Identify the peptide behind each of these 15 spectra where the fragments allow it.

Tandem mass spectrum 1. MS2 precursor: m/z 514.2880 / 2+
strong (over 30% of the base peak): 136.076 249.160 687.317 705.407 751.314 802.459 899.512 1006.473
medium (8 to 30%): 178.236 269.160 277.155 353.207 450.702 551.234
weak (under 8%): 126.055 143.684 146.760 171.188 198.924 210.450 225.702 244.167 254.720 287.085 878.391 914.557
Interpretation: GAPPPAPPPAR
ID confidence: 0.80
Lower-ranked matches: none close
Peak labels: y9+ 899.512; y8+ 802.459; y7+ 705.407; y7++ 353.207; y5++ 269.160

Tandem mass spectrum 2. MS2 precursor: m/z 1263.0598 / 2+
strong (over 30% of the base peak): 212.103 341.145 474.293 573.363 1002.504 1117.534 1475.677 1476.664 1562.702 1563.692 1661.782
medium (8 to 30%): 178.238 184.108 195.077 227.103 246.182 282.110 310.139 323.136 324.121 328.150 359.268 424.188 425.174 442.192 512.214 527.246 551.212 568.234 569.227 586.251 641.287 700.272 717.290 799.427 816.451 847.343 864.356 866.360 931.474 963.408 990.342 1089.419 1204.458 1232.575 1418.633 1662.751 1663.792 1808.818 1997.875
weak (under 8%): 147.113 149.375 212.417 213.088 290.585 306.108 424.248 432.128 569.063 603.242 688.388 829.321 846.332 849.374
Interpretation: NPETSGMFVSGWDDADQDVDIVK
ID confidence: 0.98
Lower-ranked matches: none close
Calculated monoisotopic mass: 2524.1064 Da
Protein match: Ankyrin repeat domain-containing protein 49 (LOC113496304, A0A7E5VSE3)
Species: Trichoplusia ni
Peak labels: y14+ M+1 1563.692; y14+ 1562.702; y9+ 1002.504; b3+ 341.145; y13+ 1475.677; y15+ 1661.782; b2+ 212.103; y4+ 474.293; y10+ 1117.534; y5+ 573.363; y16+ 1808.818; y7+ 816.451; b2-NH3+ 195.077; b3-NH3+ 324.121; b7+ 717.290; y2+ 246.182; b8+ 864.356; y11+ 1232.575; y12+ 1418.633; b6-NH3+ 569.227; b6+ 586.251; y8+ 931.474; y7-NH3+ 799.427; int PE 227.103; b4+ 442.192; b4-NH3+ 425.174; b6-H2O+ 568.234; b7-NH3+ 700.272; b3-H2O+ 323.136; y3+ 359.268; b8-NH3+ 847.343; int PET-H2O 310.139; b9+ 963.408; b4-H2O+ 424.188; int PET 328.150; a2+ 184.108; b8-H2O+ 846.332; y6+ 688.388; int PETSGM 603.242; y1+ 147.113

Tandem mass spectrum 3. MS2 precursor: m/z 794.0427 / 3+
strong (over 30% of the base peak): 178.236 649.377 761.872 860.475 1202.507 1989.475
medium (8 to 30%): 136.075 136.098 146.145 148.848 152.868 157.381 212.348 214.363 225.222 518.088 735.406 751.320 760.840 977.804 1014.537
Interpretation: no peptide assigned

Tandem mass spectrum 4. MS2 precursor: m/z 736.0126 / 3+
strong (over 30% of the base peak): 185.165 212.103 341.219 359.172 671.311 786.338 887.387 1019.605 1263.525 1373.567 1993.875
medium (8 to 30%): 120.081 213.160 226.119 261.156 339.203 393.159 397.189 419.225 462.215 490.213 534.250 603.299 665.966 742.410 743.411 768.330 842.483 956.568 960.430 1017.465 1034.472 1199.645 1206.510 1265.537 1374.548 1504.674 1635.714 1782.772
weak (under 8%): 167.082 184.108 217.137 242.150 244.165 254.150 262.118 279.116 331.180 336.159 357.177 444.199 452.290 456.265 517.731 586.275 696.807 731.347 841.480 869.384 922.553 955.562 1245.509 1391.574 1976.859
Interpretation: no confident match

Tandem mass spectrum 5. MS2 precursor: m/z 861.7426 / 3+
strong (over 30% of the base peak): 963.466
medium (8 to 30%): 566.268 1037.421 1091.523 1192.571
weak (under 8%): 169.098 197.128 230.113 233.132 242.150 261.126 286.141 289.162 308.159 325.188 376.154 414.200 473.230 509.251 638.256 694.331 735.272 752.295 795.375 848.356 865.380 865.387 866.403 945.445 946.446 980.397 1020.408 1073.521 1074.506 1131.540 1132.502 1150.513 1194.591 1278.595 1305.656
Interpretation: unidentified

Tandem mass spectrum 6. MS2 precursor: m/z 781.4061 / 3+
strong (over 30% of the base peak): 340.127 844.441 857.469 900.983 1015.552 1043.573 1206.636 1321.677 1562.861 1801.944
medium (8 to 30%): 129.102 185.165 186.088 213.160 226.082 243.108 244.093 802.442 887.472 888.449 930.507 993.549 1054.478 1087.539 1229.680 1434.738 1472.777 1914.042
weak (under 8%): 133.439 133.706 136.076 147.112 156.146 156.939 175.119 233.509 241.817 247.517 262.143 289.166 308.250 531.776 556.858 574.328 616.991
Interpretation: ENNALISQNETLKQDLLENR
ID confidence: 0.98
Lower-ranked matches: none close
Calculated monoisotopic mass: 2341.1874 Da
Protein match: Centromere-associated protein E-like isoform X1 (LOC113505257, A0A7E5WSC0)
Species: Trichoplusia ni
Peak labels: y14++ 844.441; y8+ 1015.552; b3-H2O+ 340.127; y15++ 900.983; y16+ 1914.042; b2+ 244.093; y7+ 887.472; y10+ 1229.680; y12+ 1472.777; b2-H2O+ 226.082; y2+ 289.166; y1+ 175.119

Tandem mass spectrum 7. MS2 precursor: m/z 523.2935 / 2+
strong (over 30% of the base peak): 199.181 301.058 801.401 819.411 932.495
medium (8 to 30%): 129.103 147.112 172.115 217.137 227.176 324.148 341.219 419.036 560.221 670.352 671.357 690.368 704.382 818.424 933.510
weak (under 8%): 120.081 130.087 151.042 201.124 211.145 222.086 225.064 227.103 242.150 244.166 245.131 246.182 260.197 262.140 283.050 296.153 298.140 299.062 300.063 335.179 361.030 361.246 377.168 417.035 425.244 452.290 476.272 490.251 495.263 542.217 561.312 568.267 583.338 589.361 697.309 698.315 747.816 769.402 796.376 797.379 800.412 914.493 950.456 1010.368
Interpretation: unassigned

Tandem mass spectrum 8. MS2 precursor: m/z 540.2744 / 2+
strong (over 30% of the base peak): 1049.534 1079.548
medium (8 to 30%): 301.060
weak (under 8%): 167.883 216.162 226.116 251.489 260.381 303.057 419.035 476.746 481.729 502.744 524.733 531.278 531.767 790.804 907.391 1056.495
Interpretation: none found

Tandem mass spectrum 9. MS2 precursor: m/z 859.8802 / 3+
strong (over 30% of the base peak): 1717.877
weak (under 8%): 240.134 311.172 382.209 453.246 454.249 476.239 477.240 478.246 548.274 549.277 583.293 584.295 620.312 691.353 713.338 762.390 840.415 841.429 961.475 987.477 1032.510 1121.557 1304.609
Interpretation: no confident match

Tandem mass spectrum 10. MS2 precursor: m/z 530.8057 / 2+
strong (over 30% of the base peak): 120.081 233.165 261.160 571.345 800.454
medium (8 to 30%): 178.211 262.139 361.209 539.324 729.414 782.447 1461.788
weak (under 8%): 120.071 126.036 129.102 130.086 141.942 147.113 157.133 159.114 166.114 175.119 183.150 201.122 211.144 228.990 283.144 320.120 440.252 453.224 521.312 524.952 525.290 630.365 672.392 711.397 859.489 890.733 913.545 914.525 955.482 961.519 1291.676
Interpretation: no confident match

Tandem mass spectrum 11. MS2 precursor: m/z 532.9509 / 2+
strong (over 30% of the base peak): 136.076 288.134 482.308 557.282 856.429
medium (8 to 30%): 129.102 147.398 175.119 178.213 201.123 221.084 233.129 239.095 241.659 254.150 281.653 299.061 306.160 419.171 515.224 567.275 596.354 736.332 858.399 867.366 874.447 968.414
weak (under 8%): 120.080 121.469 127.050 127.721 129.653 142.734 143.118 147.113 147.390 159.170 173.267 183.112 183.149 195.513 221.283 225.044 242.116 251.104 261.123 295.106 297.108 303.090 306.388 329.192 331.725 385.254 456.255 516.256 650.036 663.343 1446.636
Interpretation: no confident match

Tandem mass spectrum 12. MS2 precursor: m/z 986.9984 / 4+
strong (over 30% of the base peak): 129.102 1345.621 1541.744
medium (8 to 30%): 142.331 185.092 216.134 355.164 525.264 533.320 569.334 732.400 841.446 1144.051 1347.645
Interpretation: SPSKPTELKPAPAADVAPTQSDSKPVPESANDSQLQEK
ID confidence: 0.60
Lower-ranked matches: none close
Peak labels: y12+ 1345.621; y14+ 1541.744; y1-H2O+ 129.102; y26-H2O++ 1347.645; int SK 216.134; int PAAD 355.164; y6+ 732.400; b2+ 185.092; int PAADVA 525.264

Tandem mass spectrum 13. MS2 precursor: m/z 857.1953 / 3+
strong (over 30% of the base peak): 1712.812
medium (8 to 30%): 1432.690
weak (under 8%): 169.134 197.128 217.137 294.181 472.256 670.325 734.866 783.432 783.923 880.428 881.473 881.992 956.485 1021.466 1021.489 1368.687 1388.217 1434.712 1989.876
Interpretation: VRDVPTLILLLLLVELATGFVFK
ID confidence: 0.25
Lower-ranked matches: none close
Peak labels: y3++ 197.128; y2+ 294.181

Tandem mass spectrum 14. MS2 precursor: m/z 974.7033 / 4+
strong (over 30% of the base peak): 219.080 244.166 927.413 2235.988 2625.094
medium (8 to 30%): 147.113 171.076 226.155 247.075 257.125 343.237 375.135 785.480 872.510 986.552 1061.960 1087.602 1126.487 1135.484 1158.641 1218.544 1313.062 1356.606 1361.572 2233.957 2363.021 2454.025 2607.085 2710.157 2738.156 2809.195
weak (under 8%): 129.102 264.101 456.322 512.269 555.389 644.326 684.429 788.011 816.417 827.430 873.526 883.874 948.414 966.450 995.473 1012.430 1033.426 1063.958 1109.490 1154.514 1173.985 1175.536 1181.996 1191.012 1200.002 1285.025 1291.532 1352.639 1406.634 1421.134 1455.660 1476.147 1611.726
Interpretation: DMQQGGGPRPPPYDDNYAGHDQGNGLATNSTEVLVPK
ID confidence: 0.90
Lower-ranked matches: none close
Calculated monoisotopic mass: 3894.7867 Da
Protein match: Far upstream element-binding protein 3 isoform X1 (LOC113494229, A0A7E5VJ04)
Species: Trichoplusia ni
Peak labels: y2+ 244.166; b25+ 2625.094; a2+ 219.080; b9+ 927.413; b26+ 2738.156; b25-H2O+ 2607.085; b27+ 2809.195; b25++ 1313.062; y3+ 343.237; y9+ 986.552; b2+ 247.075; y10+ 1087.602; b3+ 375.135; y8+ 872.510; y7+ 785.480; y2-H2O+ 226.155; y1+ 147.113; y11+ 1158.641; int QQ 257.125; b23+ 2454.025; y4+ 456.322; y5+ 555.389; y1-H2O+ 129.102; y6+ 684.429

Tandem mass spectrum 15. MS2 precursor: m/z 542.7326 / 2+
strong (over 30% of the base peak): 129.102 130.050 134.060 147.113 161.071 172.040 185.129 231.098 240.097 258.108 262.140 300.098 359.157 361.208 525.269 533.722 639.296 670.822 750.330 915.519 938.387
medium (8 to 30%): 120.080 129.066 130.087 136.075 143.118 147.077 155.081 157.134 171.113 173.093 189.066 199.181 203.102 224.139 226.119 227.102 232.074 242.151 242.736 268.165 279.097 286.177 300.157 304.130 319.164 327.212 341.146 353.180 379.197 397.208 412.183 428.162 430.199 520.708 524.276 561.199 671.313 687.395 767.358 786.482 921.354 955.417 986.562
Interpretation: unknown

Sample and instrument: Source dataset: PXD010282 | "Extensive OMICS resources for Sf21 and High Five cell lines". Species in the dataset: Spodoptera frugiperda and Trichoplusia ni. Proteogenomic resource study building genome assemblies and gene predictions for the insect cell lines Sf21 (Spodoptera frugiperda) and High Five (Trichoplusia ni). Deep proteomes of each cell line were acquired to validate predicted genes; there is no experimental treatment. Peptides were produced with trypsin as the protease. Fragment peaks have been charge-reduced to 1+ wherever their charge could be determined.